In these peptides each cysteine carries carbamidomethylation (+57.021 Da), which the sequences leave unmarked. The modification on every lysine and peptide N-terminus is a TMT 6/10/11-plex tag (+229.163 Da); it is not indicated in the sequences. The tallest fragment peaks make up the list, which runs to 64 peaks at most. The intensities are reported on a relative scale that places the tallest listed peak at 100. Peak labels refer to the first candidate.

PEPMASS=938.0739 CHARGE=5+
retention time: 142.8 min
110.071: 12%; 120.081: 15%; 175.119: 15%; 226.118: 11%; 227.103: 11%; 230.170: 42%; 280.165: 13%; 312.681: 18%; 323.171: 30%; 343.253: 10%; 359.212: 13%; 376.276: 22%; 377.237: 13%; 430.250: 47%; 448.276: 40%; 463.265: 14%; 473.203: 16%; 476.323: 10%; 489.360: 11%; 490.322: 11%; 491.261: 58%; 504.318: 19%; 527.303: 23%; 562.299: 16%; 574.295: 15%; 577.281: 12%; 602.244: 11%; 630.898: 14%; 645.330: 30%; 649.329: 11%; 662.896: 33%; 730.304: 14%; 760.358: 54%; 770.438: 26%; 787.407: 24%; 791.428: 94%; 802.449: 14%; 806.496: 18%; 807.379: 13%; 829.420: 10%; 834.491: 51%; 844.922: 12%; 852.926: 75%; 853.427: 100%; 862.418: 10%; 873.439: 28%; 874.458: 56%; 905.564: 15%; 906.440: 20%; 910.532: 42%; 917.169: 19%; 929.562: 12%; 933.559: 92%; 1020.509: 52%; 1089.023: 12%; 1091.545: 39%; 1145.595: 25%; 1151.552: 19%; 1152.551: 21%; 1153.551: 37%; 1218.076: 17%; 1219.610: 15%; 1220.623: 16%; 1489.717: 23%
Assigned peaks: 175.119 (y1 +R), 574.295 (y5), 645.330 (y6 +A), 323.171 (y6++), 760.358 (y7 +D), 873.439 (y8 +I), 1020.509 (y9 +F), 1091.545 (y10 +A), 1219.610 (y11 +Q), 359.212 (b1 +E), 430.250 (b2 +A), 527.303 (b3 +P), 834.491 (b6 +PPL), 933.559 (b7 +V), 806.496 (a6), 905.564 (a7), 473.203 (internal PPYD), 491.261 (internal PPQPA), 504.318 (internal PPPLV), 562.299 (internal PPQPAA), 602.244 (internal PPYDE), 730.304 (internal PPYDEQ), 120.081 (imm. F), 230.170 (intact tag), 1220.623 (y11 M+1)
ID: EAPPPLVPPQPAASPPEEDKMPPYDEQTQAFIDAAQEAR (90%)
Chemical formula: C203[13C]8H323N49[15N]2O67S; Calculated monoisotopic mass: 4685.3365 Da; Share of listed intensity explained: 44%; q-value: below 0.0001; Order not fixed by the main ion series: P4-L6, P8-T28, A35-A38

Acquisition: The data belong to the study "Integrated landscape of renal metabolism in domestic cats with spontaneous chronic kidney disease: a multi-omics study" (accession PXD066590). The sample was sourced from Felis catus. Experimental condition: material: kidney cortex. Peptides were generated by digestion with trypsin. The measurements were made on Orbitrap Fusion Lumos.